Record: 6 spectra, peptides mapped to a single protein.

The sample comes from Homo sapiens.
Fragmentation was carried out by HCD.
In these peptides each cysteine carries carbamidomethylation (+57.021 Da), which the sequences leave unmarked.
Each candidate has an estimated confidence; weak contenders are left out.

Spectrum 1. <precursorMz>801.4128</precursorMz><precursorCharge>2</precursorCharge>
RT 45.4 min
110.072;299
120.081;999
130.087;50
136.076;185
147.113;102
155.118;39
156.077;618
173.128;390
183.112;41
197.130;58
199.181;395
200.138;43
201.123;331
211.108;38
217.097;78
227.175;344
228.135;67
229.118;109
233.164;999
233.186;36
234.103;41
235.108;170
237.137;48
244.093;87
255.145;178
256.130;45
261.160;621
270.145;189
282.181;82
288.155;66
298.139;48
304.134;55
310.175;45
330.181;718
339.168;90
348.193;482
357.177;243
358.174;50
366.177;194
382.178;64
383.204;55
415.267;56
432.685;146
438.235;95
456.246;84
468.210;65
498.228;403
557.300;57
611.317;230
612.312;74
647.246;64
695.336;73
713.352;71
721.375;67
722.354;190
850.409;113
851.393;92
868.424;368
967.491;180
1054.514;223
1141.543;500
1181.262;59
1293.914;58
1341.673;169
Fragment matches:
110.07: H immonium
120.08: F immonium
156.08: y1
173.13: internal-SL-CO
183.11: internal-SL-H2O
200.14: internal-QV-CO
201.12: internal-SL
211.11: internal-VE-H2O
217.10: internal-FS-H2O
228.14: internal-QV
229.12: internal-VE
233.16: a2
235.11: internal-FS
237.14: y2-H2O
244.09: internal-DQ
255.15: y2
261.16: b2
270.15: internal-SLS-H2O
288.16: internal-SLS
330.18: b3-H2O
339.17: internal-VEQ-H2O
348.19: b3
357.18: internal-VEQ
366.18: y3-NH3
383.20: y3
456.25: internal-LDQV
498.23: y4
611.32: y5
721.38: y6-H2O
722.35: y6-NH3
850.41: y7-H2O
851.39: y7-NH3
868.42: y7
967.49: y8
1054.51: y9
1141.54: y10
1341.67: y12
First choice: LFSLSSVEQLDQVH
Confidence: firm

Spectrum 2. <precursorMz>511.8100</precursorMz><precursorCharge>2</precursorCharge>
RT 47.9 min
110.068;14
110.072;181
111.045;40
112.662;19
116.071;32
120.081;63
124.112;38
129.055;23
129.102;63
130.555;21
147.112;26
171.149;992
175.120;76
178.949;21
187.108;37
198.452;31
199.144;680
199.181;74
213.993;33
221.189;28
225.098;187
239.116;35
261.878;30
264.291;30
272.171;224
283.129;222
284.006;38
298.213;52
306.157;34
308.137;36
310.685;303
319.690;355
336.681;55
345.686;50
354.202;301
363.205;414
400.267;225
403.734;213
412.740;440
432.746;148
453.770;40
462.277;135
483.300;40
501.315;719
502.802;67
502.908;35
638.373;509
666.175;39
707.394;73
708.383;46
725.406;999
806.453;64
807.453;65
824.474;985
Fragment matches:
110.07: H immonium
171.15: a2
175.12: y1
187.11: internal-VS
199.14: b2
225.10: internal-SH
239.12: internal-HT
272.17: y2
298.21: b3
310.69: y5-H2O^2
319.69: y5^2
354.20: y6-H2O^2
363.21: y6^2
400.27: y3
403.73: y7-H2O^2
412.74: y7^2
462.28: y8^2
483.30: y4-H2O
501.32: y4
502.80: precursor-H2O^2
638.37: y5
707.39: y6-H2O
708.38: y6-NH3
725.41: y6
807.45: y7-NH3
824.47: y7
First choice: VVVSHTKPR
Confidence: firm

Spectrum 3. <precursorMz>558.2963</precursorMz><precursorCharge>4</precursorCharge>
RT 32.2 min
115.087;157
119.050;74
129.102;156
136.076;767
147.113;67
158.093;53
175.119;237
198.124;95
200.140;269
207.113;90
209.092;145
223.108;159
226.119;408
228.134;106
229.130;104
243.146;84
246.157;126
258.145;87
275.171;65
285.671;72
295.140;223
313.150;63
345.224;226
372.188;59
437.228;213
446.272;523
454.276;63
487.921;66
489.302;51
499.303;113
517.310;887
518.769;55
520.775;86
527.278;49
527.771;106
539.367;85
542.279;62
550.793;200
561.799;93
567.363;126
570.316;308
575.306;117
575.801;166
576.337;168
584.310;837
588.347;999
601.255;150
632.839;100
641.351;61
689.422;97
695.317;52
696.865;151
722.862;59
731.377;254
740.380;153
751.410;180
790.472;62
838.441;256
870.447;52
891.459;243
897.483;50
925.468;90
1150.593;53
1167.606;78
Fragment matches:
136.08: Y immonium
158.09: y1-NH3
175.12: y1
226.12: b2-NH3
229.13: y2-NH3
243.15: b2
246.16: y2
258.15: internal-KE
285.67: y6-H2O^2
295.14: internal-PQS-H2O
313.15: internal-PQS
345.22: y3
372.19: b3
446.27: y4
454.28: internal-LRPS
499.30: y5-H2O
517.31: y5
527.77: b9^2
575.31: b10-H2O^2
575.80: b10-NH3^2
584.31: b10^2
588.35: y6
601.26: b5
632.84: b11^2
696.87: b12^2
731.38: b13-H2O^2
740.38: b13^2
751.41: y7
838.44: y8
870.45: b7
1150.59: b10-NH3
1167.61: b10
First choice: NKENDLRPSLPQSYAATVAR
Confidence: firm

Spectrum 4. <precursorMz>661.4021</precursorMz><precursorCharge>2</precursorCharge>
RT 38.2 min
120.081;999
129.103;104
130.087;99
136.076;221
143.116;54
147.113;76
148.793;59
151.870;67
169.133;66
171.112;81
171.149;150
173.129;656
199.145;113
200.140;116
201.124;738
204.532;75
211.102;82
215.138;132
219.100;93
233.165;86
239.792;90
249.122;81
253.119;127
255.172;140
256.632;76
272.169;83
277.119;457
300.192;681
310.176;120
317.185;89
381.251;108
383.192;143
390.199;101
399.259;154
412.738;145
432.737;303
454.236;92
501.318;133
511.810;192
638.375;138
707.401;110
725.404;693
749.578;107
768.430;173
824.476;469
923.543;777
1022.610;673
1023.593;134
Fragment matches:
171.15: internal-VV-CO
173.13: a2
199.15: internal-VV
201.12: b2
272.17: y2
300.19: b3
381.25: b4-H2O
399.26: b4
412.74: y7^2
501.32: y4
511.81: y9^2
638.38: y5
707.40: y6-H2O
725.40: y6
824.48: y7
923.54: y8
1022.61: y9
First choice: SLVVVVSHTKPR
Confidence: firm

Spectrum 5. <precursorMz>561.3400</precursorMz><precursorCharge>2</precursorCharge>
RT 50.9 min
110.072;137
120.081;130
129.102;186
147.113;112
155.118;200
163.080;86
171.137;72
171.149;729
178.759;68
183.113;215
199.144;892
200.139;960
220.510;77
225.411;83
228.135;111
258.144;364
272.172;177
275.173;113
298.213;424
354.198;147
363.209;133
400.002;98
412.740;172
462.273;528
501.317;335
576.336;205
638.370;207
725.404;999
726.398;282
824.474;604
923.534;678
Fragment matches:
110.07: H immonium
171.15: a2
199.14: b2
272.17: y2
298.21: b3
354.20: y6-H2O^2
363.21: y6^2
412.74: y7^2
462.27: y8^2
501.32: y4
638.37: y5
725.40: y6
824.47: y7
923.53: y8
First choice: VVVVSHTKPR
Confidence: good

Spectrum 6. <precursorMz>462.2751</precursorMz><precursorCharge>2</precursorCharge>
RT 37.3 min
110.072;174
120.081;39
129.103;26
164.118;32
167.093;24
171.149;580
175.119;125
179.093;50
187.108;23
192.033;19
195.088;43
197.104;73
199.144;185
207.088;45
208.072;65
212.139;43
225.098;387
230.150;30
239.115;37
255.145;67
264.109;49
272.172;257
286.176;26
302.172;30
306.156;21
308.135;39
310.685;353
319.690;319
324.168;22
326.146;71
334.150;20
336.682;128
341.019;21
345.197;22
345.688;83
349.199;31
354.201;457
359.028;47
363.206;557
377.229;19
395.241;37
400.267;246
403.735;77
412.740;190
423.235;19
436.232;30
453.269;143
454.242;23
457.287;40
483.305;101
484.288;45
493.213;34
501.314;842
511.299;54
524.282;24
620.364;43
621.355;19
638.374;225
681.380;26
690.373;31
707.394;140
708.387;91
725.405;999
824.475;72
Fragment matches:
110.07: H immonium
171.15: a2
175.12: y1
187.11: internal-VS
197.10: internal-SH-CO
199.14: b2
207.09: internal-SH-H2O
212.14: internal-TK-H2O
225.10: internal-SH
230.15: internal-TK
239.12: internal-HT
255.15: y2-NH3
272.17: y2
286.18: b3
306.16: internal-VSH-H2O
308.14: internal-SHT-H2O
310.69: y5-H2O^2
319.69: y5^2
324.17: internal-VSH
326.15: internal-SHT
354.20: y6-H2O^2
363.21: y6^2
395.24: a4
400.27: y3
403.74: y7-H2O^2
412.74: y7^2
423.24: b4
453.27: precursor-H2O^2
454.24: internal-SHTK
483.31: y4-H2O
484.29: y4-NH3
501.31: y4
524.28: b5
620.36: y5-H2O
638.37: y5
707.39: y6-H2O
725.41: y6
824.48: y7
First choice: VVSHTKPR
Confidence: firm

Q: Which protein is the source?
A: WD repeat domain phosphoinositide-interacting protein 1 (WIPI1, Q5MNZ9).

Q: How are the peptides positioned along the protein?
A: LFSLSSVEQLDQVH (39-52), SLVVVVSHTKPR (70-81), VVVVSHTKPR (72-81), VVVSHTKPR (73-81), VVSHTKPR (74-81), NKENDLRPSLPQSYAATVAR (368-387).

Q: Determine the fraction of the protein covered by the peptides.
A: In residues: 46 of 446, or 10%.